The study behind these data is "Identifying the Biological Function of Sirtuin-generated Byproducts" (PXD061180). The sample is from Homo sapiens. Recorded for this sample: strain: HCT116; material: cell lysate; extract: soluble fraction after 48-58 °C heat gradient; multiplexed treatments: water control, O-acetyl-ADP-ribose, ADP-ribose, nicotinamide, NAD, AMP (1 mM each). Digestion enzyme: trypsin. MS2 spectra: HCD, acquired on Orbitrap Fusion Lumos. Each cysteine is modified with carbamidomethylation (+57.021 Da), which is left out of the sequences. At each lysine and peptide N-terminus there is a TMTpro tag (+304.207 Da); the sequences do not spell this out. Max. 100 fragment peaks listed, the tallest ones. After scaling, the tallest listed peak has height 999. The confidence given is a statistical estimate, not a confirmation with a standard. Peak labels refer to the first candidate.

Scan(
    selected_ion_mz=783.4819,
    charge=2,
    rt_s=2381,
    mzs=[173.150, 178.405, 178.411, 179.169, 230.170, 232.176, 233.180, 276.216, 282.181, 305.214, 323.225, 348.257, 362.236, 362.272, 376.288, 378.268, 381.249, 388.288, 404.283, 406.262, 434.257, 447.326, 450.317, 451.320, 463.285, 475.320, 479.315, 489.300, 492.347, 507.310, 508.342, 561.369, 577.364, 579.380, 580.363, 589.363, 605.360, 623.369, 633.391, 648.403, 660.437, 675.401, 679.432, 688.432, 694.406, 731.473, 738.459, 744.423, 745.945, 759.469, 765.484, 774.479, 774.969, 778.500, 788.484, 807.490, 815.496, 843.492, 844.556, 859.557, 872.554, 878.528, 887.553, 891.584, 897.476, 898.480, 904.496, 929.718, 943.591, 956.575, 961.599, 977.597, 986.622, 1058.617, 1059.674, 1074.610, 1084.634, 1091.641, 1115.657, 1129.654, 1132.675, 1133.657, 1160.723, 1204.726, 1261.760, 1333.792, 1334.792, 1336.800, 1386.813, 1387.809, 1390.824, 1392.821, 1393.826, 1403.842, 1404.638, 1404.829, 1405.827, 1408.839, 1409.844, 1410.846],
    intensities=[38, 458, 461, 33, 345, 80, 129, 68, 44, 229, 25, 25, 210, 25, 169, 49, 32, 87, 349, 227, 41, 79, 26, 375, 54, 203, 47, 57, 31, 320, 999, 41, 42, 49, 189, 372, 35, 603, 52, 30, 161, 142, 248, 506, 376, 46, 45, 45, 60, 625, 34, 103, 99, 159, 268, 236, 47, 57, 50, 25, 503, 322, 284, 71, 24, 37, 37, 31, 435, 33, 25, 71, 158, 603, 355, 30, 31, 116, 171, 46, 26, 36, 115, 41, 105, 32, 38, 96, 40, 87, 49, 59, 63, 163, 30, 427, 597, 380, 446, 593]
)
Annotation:
ion	m/z
b5	759.469
b4	688.432
y1	451.320
b3	589.363
y5	878.528
y4	807.490
whole tag	305.214
b1	362.236
b2	475.320
y3-H2O	660.437
y7	1091.641
precursor-H2O^2	774.479
precursor-NH3^2	774.969
a2	447.326
y6	977.597
y6^2	489.300
y2	579.380
a5	731.473
y8	1204.726
a3	561.369
y7-NH3	1074.610
Call: GLNVAEVQK
Probability correct: 0.99
Mods: only the fixed ones
Elemental formula: C57[13C]14H122N14[15N]4O20
Share of listed intensity explained: 24%
Bond coverage: 7 of 8
Source protein: Slit homolog 1 protein (SLIT1, O75093)
Protein's organism: Homo sapiens
Neutral mass: 1564.949 Da
Residues the ladder does not order: E6-V7